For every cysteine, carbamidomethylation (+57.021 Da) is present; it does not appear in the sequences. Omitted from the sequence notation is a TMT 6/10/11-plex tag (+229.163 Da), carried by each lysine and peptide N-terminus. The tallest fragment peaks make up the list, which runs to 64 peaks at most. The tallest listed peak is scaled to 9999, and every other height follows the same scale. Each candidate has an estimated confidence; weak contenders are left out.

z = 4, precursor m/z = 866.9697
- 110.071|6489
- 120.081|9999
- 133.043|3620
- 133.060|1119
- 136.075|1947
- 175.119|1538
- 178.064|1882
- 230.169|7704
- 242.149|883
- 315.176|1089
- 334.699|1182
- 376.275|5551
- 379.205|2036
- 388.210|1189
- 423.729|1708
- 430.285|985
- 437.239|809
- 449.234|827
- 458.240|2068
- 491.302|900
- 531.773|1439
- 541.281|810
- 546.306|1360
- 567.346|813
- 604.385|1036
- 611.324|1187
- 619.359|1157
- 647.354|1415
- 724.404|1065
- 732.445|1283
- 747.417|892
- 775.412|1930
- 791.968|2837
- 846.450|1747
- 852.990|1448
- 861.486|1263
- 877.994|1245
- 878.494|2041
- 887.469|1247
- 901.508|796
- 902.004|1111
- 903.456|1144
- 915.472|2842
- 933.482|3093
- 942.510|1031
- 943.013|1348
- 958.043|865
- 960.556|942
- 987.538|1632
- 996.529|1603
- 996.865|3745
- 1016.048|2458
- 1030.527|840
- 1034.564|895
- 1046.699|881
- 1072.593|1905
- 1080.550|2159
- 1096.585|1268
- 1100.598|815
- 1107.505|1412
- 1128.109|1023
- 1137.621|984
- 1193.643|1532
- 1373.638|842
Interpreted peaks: y1 +K 376.28, y2 +D 491.30, y3 +L 604.39, y4 +Q 732.45, y5 +E 861.49, y6 +V 960.56, y9++ +HQK 791.97, y11++ +GD 877.99, y12++ +E 942.51, y13++ +F 1016.05, y14++ +L 1072.59, b4 546.31, b5 +T 647.35, b6 +Q 775.41, b7 +A 846.45, b8 +S 933.48, b9 +F 1080.55, b10 +L 1193.64, b24+++ 1030.53, y15-NH3++ 1128.11, b8-H2O 915.47, a5 619.36, a6 747.42, LQ internal 242.15, imm H 110.07, imm F 120.08, intact tag 230.17, y11++ isotope 878.49, y12++ isotope 943.01
Best hit: GTTGTQASFLQLFEGDHQKVEQLDK [99%]
Mods: only the fixed ones
Calculated mass: 3463.8556 Da
Error: -1.7 ppm
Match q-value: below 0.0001
Protein: Adenylosuccinate lyase (Adsl, P54822)

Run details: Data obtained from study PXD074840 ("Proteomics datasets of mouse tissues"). Material from Mus musculus was analysed. Sample details: strain: C57BL/6N; sex: male and female mixed in TMT set. The protease used was trypsin. Acquisition: HCD on Orbitrap Exploris 240.